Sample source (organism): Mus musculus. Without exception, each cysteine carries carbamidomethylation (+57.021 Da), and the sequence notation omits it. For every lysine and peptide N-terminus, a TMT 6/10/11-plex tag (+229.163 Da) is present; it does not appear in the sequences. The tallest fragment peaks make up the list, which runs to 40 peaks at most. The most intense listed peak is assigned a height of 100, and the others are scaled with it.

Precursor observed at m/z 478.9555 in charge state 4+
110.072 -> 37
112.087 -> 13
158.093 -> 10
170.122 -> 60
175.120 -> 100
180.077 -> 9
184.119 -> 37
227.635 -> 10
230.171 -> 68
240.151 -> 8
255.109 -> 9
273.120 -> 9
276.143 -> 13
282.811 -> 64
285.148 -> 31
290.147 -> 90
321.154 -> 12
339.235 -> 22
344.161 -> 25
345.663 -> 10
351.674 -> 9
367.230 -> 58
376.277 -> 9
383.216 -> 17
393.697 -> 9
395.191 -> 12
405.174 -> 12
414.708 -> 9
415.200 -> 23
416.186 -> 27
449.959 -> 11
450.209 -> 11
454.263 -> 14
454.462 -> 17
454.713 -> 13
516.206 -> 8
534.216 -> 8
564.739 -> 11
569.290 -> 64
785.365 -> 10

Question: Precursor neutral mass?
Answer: 1911.793 Da, the result of (m/z minus 1.00728) times 4.

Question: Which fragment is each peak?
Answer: y1 = 175.120 | y2 = 290.147 | y3 = 405.174 | y4 = 534.216 | y5++ = 345.663 | y6+++ = 282.811 | y7+++ = 321.154 | b1 = 367.230 | b1++ = 184.119 | b2 = 454.263 | b2++ = 227.635 | b3 = 569.290 | b3++ = 285.148 | b5 = 785.365 | y1-NH3 = 158.093 | y2-NH3 = 273.120 | y4-H2O = 516.206 | y6-H2O++ = 414.708 | y6-NH3++ = 415.200 | b3-H2O++ = 276.143 | a1 = 339.235 | parent-H3PO4++++ = 454.462 | Imm-H = 110.072 | Imm-R-NH3 = 112.087 | whole tag = 230.171 | parent-H3PO4++++ isotope = 454.713

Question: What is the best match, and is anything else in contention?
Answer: HSDTDS[Phospho]DRREDDR (confidence 95%); HSDT[Phospho]DSDRREDDR (confidence 5%)
Localization is not certain.

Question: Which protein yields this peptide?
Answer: Translocation protein SEC62 (Sec62, Q8BU14), residues 340 to 352.

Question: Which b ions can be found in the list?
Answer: b1, b2, b3 and b5.